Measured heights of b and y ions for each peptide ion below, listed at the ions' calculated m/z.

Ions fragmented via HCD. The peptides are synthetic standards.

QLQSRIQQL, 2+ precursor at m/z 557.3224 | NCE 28
132.102 | 11 "y1+"; 242.150 | 54 "b2+"; 260.160 | 26 "y2+"; 307.174 | 2 "b5++"; 363.716 | 5 "b6++"; 370.208 | 18 "b3+"; 388.219 | 6 "y3+"; 427.746 | 10 "b7++"; 436.751 | 4 "y7++"; 491.775 | 21 "b8++";
493.293 | 2 "y8++"; 501.303 | 2 "y4+"; 613.342 | 15 "b5+"; 657.404 | 9 "y5+"; 726.426 | 15 "b6+"; 744.436 | 46 "y6+"; 854.484 | 40 "b7+"; 872.495 | 100 "y7+"; 982.543 | 3 "b8+"; 985.579 | 10 "y8+"

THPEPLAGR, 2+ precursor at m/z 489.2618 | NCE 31
175.119 | 1 "y1+"; 239.114 | 52 "b2+"; 257.161 | 2 "y5++"; 370.208 | 3 "y7++"; 438.738 | 4 "y8++"; 513.314 | 19 "y5+"; 642.357 | 2 "y6+"; 739.410 | 100 "y7+"

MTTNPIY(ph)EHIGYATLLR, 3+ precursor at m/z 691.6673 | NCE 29
175.119 | 3 "y1+"; 233.095 | 11 "b2+"; 334.143 | 2 "b3+"; 448.186 | 4 "b4+"; 502.335 | 3 "y4+"; 522.303 | 2 "y9++"; 573.372 | 4 "y5+"; 586.825 | 1 "y10++"; 708.340 | 12 "y11++"; 736.435 | 3 "y6+";
764.882 | 9 "y12++"; 793.457 | 20 "y7+"; 813.408 | 100 "y13++"; 870.429 | 15 "y14++"; 906.541 | 6 "y8+"; 920.953 | 17 "y15++"; 971.477 | 6 "y16++"; 1043.600 | 5 "y9+"; 1172.642 | 3 "y10+"; 1415.672 | 5 "y11+"

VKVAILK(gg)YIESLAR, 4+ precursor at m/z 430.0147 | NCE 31
175.119 | 28 "y1+"; 180.124 | 6 "y3++"; 223.640 | 5 "y4++"; 228.171 | 15 "b2+"; 246.156 | 62 "y2+"; 327.239 | 8 "b3+"; 359.240 | 30 "y3+"; 398.276 | 20 "b4+"; 446.272 | 100 "y4+"; 511.360 | 30 "b5+";
515.326 | 7 "b8++"; 547.304 | 30 "y8++"; 575.315 | 76 "y5+"; 603.846 | 10 "y9++"; 624.444 | 14 "b6+"; 688.399 | 29 "y6+"; 851.462 | 30 "y7+"; 866.582 | 9 "b7+"

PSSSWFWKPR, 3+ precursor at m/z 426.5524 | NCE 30
175.119 | 14 "y1+"; 185.092 | 8 "b2+"; 272.124 | 2 "b3+"; 272.172 | 47 "y2+"; 293.677 | 7 "y4++"; 359.156 | 6 "b4+"; 367.211 | 10 "y5++"; 400.267 | 48 "y3+"; 460.250 | 15 "y6++"; 503.767 | 20 "y7++";
545.235 | 8 "b5+"; 547.283 | 22 "y8++"; 586.346 | 100 "y4+"; 590.799 | 61 "y9++"; 692.304 | 2 "b6+"; 733.414 | 65 "y5+"; 919.494 | 16 "y6+"; 1006.526 | 12 "y7+"

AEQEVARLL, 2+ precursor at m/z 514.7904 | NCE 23
132.102 | 10 "y1+"; 201.087 | 61 "b2+"; 245.186 | 17 "y2+"; 286.200 | 5 "y5++"; 329.146 | 35 "b3+"; 392.701 | 35 "b7++"; 401.287 | 32 "y3+"; 414.751 | 100 "y7++"; 449.243 | 15 "b8++"; 458.188 | 33 "b4+";
472.324 | 97 "y4+"; 479.272 | 10 "y8++"; 557.257 | 20 "b5+"; 571.393 | 68 "y5+"; 628.294 | 5 "b6+"; 700.435 | 83 "y6+"; 784.395 | 22 "b7+"; 828.494 | 66 "y7+"; 897.479 | 11 "b8+"

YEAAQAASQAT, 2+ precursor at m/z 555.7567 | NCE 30
120.066 | 73 "y1+"; 191.103 | 44 "y2+"; 293.113 | 100 "b2+"; 319.161 | 6 "y3+"; 364.150 | 60 "b3+"; 406.193 | 8 "y4+"; 435.187 | 24 "b4+"; 477.230 | 5 "y5+"; 548.267 | 4 "y6+"; 563.246 | 30 "b5+";
634.283 | 56 "b6+"; 705.320 | 26 "b7+"; 792.352 | 9 "b8+"; 920.411 | 11 "b9+"; 991.448 | 5 "b10+"

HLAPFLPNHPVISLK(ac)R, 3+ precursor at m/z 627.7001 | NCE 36
175.119 | 14 "y1+"; 251.150 | 50 "b2+"; 322.187 | 10 "b3+"; 427.777 | 2 "y7++"; 458.309 | 2 "y3+"; 496.306 | 6 "y8++"; 545.341 | 12 "y4+"; 553.327 | 1 "y9++"; 566.309 | 7 "b5+"; 601.854 | 15 "y10++";
658.425 | 24 "y5+"; 679.393 | 14 "b6+"; 757.493 | 12 "y6+"; 780.456 | 7 "y13++"; 815.975 | 6 "y14++"; 854.546 | 100 "y7+"; 890.488 | 8 "b8+"; 991.605 | 11 "y8+"; 1105.648 | 5 "y9+"; 1202.700 | 44 "y10+";
1315.784 | 2 "y11+"; 1462.853 | 2 "y12+"

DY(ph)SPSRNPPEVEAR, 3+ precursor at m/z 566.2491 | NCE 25
175.119 | 2 "y1+"; 246.156 | 8 "y2+"; 350.685 | 3 "y6++"; 359.064 | 39 "b2+"; 375.199 | 3 "y3+"; 393.645 | 4 "b6++"; 399.211 | 67 "y7++"; 446.096 | 16 "b3+"; 450.666 | 15 "b7++"; 456.233 | 3 "y8++";
474.267 | 8 "y4+"; 499.192 | 6 "b8++"; 534.283 | 4 "y9++"; 547.719 | 2 "b9++"; 577.799 | 5 "y10++"; 603.310 | 9 "y5+"; 612.240 | 2 "b10++"; 626.326 | 68 "y11++"; 669.842 | 100 "y12++"; 700.362 | 39 "y6+";
786.282 | 4 "b6+"; 791.357 | 4 "y13++"; 797.415 | 7 "y7+"; 900.325 | 42 "b7+"; 911.458 | 3 "y8+"

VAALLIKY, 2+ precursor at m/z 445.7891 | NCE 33
171.113 | 97 "b2+"; 182.081 | 15 "y1+"; 242.150 | 41 "b3+"; 310.176 | 100 "y2+"; 325.218 | 2 "y5++"; 355.234 | 11 "b4+"; 423.260 | 32 "y3+"; 468.318 | 7 "b5+"; 536.344 | 25 "y4+"; 649.428 | 16 "y5+";
720.465 | 36 "y6+"; 791.503 | 33 "y7+"

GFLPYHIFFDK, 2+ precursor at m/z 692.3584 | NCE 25
147.113 | 4 "y1+"; 205.097 | 29 "b2+"; 262.140 | 4 "y2+"; 318.181 | 14 "b3+"; 403.713 | 2 "y6++"; 409.208 | 4 "y3+"; 415.234 | 1 "b4+"; 485.245 | 1 "y7++"; 533.771 | 100 "y8++"; 556.277 | 7 "y4+";
590.313 | 39 "y9++"; 663.848 | 1 "y10++"; 669.361 | 5 "y5+"; 715.356 | 2 "b6+"; 806.420 | 9 "y6+"; 828.440 | 3 "b7+"; 969.483 | 5 "y7+"; 975.509 | 2 "b8+"; 1066.536 | 74 "y8+"; 1122.577 | 2 "b9+";
1179.620 | 5 "y9+"; 1237.604 | 4 "b10+"

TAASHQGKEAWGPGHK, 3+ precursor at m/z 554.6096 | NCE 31
147.113 | 11 "y1+"; 173.092 | 48 "b2+"; 244.129 | 7 "b3+"; 284.172 | 5 "y2+"; 341.177 | 2 "y6++"; 438.246 | 11 "y4+"; 455.723 | 8 "b9++"; 468.220 | 3 "b5+"; 491.241 | 17 "b10++"; 495.267 | 33 "y5+";
533.775 | 3 "y10++"; 584.281 | 6 "b11++"; 596.279 | 5 "b6+"; 597.804 | 9 "y11++"; 612.791 | 3 "b12++"; 666.334 | 21 "y12++"; 681.347 | 31 "y6+"; 709.850 | 27 "y13++"; 745.368 | 100 "y14++"; 752.384 | 17 "y7+";
758.358 | 9 "b15++"; 780.887 | 25 "y15++"; 781.395 | 22 "b8+"; 881.426 | 11 "y8+"; 981.475 | 3 "b10+"; 1066.543 | 12 "y10+"; 1194.601 | 3 "y11+"

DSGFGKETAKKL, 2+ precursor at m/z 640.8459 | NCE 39
132.102 | 4 "y1+"; 203.066 | 20 "b2+"; 260.088 | 18 "b3+"; 260.197 | 100 "y2+"; 388.292 | 15 "y3+"; 407.156 | 10 "b4+"; 409.261 | 1 "y7++"; 437.771 | 7 "y8++"; 459.329 | 7 "y4+"; 464.178 | 11 "b5+";
511.306 | 4 "y9++"; 539.816 | 9 "y10++"; 560.377 | 9 "y5+"; 575.299 | 11 "b11++"; 583.332 | 9 "y11++"; 592.273 | 6 "b6+"; 689.419 | 9 "y6+"; 721.315 | 22 "b7+"; 817.514 | 5 "y7+"; 822.363 | 10 "b8+";
874.536 | 21 "y8+"; 893.400 | 11 "b9+"; 1078.625 | 5 "y10+"